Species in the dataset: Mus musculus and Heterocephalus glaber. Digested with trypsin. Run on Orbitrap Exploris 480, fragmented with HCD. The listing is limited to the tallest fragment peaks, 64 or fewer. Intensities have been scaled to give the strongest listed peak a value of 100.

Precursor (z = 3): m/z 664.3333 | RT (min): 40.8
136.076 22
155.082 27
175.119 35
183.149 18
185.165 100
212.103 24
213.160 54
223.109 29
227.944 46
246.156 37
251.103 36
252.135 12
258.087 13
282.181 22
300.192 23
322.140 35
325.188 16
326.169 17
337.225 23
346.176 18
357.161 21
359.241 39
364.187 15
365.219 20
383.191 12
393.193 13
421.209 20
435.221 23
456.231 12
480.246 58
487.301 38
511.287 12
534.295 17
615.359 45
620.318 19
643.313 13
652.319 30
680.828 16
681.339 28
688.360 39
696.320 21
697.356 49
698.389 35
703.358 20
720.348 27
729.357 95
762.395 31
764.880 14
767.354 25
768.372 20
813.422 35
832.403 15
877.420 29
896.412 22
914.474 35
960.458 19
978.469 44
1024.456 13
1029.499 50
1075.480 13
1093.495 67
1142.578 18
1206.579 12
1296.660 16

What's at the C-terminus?
Arginine, i.e. R.

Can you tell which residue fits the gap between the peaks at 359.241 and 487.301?
The separation is 128.060, consistent with glutamine (Q) at residue mass 128.059.

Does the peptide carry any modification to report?
Yep: oxidation on M13.

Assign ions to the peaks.
175.119 (y1 +R), 246.156 (y2 +A), 359.241 (y3 +L), 487.301 (y4 +Q), 615.359 (y5 +Q), 762.395 (y6 +M[Oxidation]), 877.420 (y7 +D), 978.469 (y8 +T), 1093.495 (y9 +D), 1206.579 (y10 +L), 652.319 (y11^2+ +P), 680.828 (y12^2+ +G), 729.357 (y13^2+ +P), 764.880 (y14^2+ +A), 213.160 (b2 +VL), 300.192 (b3 +S), 534.295 (b5 +YA), 813.422 (y7-CH4SO), 914.474 (y8-CH4SO), 960.458 (y8-H2O), 1029.499 (y9-CH4SO), 1075.480 (y9-H2O), 1142.578 (y10-CH4SO), 620.318 (y11-CH4SO^2+), 643.313 (y11-H2O^2+), 1296.660 (y12-CH4SO), 697.356 (y13-CH4SO^2+), 720.348 (y13-H2O^2+), 282.181 (b3-H2O), 185.165 (a2), 155.082 (int. PG), 223.109 (int. SY-CO), 251.103 (int. SY), 252.135 (int. PGP), 322.140 (int. SYA), 326.169 (int. PLD), 346.176 (int. LSY-H2O), 364.187 (int. LSY), 365.219 (int. PGPL), 383.191 (int. GPLD), 435.221 (int. LSYA), 480.246 (int. PGPLD), 136.076 (imm Y)

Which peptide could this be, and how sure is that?
VLSYAPGPLDTDM[Oxidation]QQLAR
Assignment confidence: 0.99
Likely also present: VSPNLPC[Carbamidomethyl]VVQEGAM[Oxidation]VM[Oxidation]AR, charge 3, m/z 663.99; its peaks: 393.193 (y3), 511.287 (b5), 767.354 (y7), 768.372 (b7), 1024.456 (y9)